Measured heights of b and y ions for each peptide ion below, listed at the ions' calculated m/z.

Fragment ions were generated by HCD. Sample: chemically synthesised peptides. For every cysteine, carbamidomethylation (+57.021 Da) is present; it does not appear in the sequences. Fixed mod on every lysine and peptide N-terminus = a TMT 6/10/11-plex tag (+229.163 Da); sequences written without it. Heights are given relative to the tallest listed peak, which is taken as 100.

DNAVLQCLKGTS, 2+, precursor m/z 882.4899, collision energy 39
345.197; 82 b1 / 459.240; 57 b2 / 530.277; 95 b3 / 621.377; 35 y4 / 629.346; 100 b4
734.461; 17 y5 / 742.430; 46 b5 / 750.934; 21 b9^2+ / 779.445; 9 b10^2+ / 829.969; 6 b11^2+
870.488; 35 b6 / 894.492; 22 y6 / 1022.550; 18 y7 / 1030.519; 17 b7 / 1135.634; 22 y8
1143.603; 7 b8 / 1234.703; 8 y9 / 1305.740; 7 y10

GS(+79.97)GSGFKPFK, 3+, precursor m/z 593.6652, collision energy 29
287.192; 8 b1 / 376.276; 29 y1 / 454.190; 23 b2 / 489.331; 26 y4^2+ / 523.344; 6 y2
562.865; 19 y5^2+ / 580.299; 87 b7^2+ / 591.376; 37 y6^2+ / 598.244; 4 b4 / 620.397; 86 y3
634.892; 13 y7^2+ / 655.265; 5 b5 / 663.403; 100 y8^2+ / 702.360; 4 b9^2+ / 746.902; 5 y9^2+

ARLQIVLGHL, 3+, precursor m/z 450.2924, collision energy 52
132.102; 5 y1 / 229.158; 39 b2^2+ / 269.161; 17 y2 / 285.700; 13 b3^2+ / 301.207; 16 b1
326.182; 3 y3 / 349.729; 100 b4^2+ / 406.271; 21 b5^2+ / 455.805; 11 b6^2+ / 457.308; 11 b2
512.347; 3 b7^2+ / 570.393; 35 b3 / 609.388; 2 b9^2+ / 698.451; 30 b4 / 811.535; 13 b5
910.604; 2 b6

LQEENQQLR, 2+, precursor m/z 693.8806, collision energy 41
175.119; 100 y1 / 288.203; 12 y2 / 343.254; 57 b1 / 416.262; 9 y3 / 471.313; 51 b2
544.320; 9 y4 / 600.355; 52 b3 / 658.363; 30 y5 / 729.398; 47 b4 / 787.406; 22 y6
843.441; 38 b5 / 916.448; 15 y7 / 971.500; 22 b6 / 1044.507; 22 y8 / 1099.558; 12 b7

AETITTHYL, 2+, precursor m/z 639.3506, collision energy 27
295.165; 11 y2 / 301.207; 1 b1 / 430.250; 2 b2 / 432.224; 13 y3 / 492.272; 100 b7^2+
531.298; 2 b3 / 533.272; 3 y4 / 573.803; 84 b8^2+ / 634.320; 3 y5 / 644.382; 7 b4
745.429; 9 b5 / 846.477; 32 b6 / 848.451; 1 y7 / 983.536; 7 b7

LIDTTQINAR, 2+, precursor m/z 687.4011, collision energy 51
175.119; 84 y1 / 246.156; 17 y2 / 343.254; 97 b1 / 360.199; 8 y3 / 456.338; 40 b2
473.283; 7 y4 / 571.365; 100 b3 / 601.342; 5 y5 / 672.413; 23 b4 / 702.389; 4 y6
773.461; 9 b5 / 803.437; 9 y7 / 901.519; 3 b6 / 1031.548; 1 y9

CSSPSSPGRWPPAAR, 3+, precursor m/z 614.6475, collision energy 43
175.119; 100 y1 / 246.156; 6 y2 / 317.193; 4 y3 / 390.201; 24 b1 / 414.246; 27 y4
427.243; 4 y7^2+ / 477.233; 24 b2 / 504.280; 10 y9^2+ / 511.299; 75 y5 / 564.265; 59 b3
573.282; 33 b9^2+ / 591.312; 5 y11^2+ / 639.839; 9 y12^2+ / 666.322; 7 b10^2+ / 683.355; 6 y13^2+
697.378; 26 y6 / 714.848; 5 b11^2+ / 726.871; 9 y14^2+ / 748.350; 19 b5 / 798.893; 7 b13^2+
834.412; 10 b14^2+ / 835.382; 28 b6 / 989.456; 5 b8

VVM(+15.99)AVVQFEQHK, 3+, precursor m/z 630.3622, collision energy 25
257.171; 40 y2^2+ / 321.200; 23 y3^2+ / 329.239; 15 b1 / 376.276; 87 y1 / 385.722; 22 y4^2+
428.307; 7 b2 / 459.256; 48 y5^2+ / 513.335; 100 y2 / 523.285; 26 y6^2+ / 572.819; 24 y7^2+
575.342; 11 b3 / 641.393; 48 y3 / 646.380; 39 b4 / 657.872; 4 y9^2+ / 731.390; 8 y10^2+
745.448; 72 b5 / 757.405; 37 b11^2+ / 770.436; 47 y4 / 780.924; 13 y11^2+ / 844.516; 64 b6
917.504; 50 y5 / 972.575; 53 b7 / 1045.563; 25 y6 / 1119.643; 18 b8 / 1144.631; 12 y7
1248.686; 18 b9 / 1376.745; 16 b10

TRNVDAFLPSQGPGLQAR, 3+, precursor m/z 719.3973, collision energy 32
175.119; 4 y1 / 244.163; 1 b2^2+ / 246.156; 2 y2 / 301.185; 2 b3^2+ / 321.190; 4 y6^2+
349.701; 1 y7^2+ / 374.215; 3 y3 / 408.232; 44 b5^2+ / 413.730; 2 y8^2+ / 443.751; 15 b6^2+
457.246; 1 y9^2+ / 487.299; 2 y4 / 505.773; 34 y10^2+ / 517.285; 61 b7^2+ / 544.320; 4 y5
562.315; 5 y11^2+ / 573.827; 76 b8^2+ / 622.353; 6 b9^2+ / 641.373; 17 y6 / 665.869; 8 b10^2+
698.394; 35 y7 / 729.899; 8 b11^2+ / 758.409; 8 b12^2+ / 815.457; 10 b5 / 826.453; 13 y8
835.447; 3 b14^2+ / 886.494; 8 b6 / 891.989; 2 b15^2+ / 913.485; 25 y9 / 956.018; 1 b16^2+
991.536; 2 b17^2+ / 1010.538; 100 y10 / 1033.563; 29 b7 / 1123.622; 6 y11 / 1146.647; 33 b8
1270.690; 2 y12 / 1330.732; 2 b10 / 1341.727; 12 y13

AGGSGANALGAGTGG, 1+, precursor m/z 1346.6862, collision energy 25
301.207; 7 b1 / 358.229; 4 b2 / 415.250; 4 b3 / 419.188; 2 y6 / 502.282; 11 b4
532.273; 4 y7 / 559.304; 6 b5 / 603.310; 2 y8 / 630.341; 20 b6 / 717.353; 2 y9
744.384; 28 b7 / 815.421; 54 b8 / 845.411; 2 y11 / 928.505; 100 b9 / 932.443; 1 y12
985.526; 34 b10 / 989.465; 3 y13 / 1046.486; 12 y14 / 1056.564; 59 b11 / 1113.585; 18 b12
1214.633; 29 b13 / 1271.654; 12 b14

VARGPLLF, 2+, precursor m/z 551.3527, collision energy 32
166.086; 14 y1 / 279.170; 19 y2 / 307.203; 15 b4^2+ / 329.239; 14 b1 / 355.729; 3 b5^2+
400.276; 5 b2 / 412.271; 31 b6^2+ / 468.813; 100 b7^2+ / 489.307; 4 y4 / 546.329; 4 y5
556.377; 13 b3 / 613.398; 3 b4 / 702.430; 3 y6 / 773.467; 27 y7 / 823.535; 18 b6
936.619; 12 b7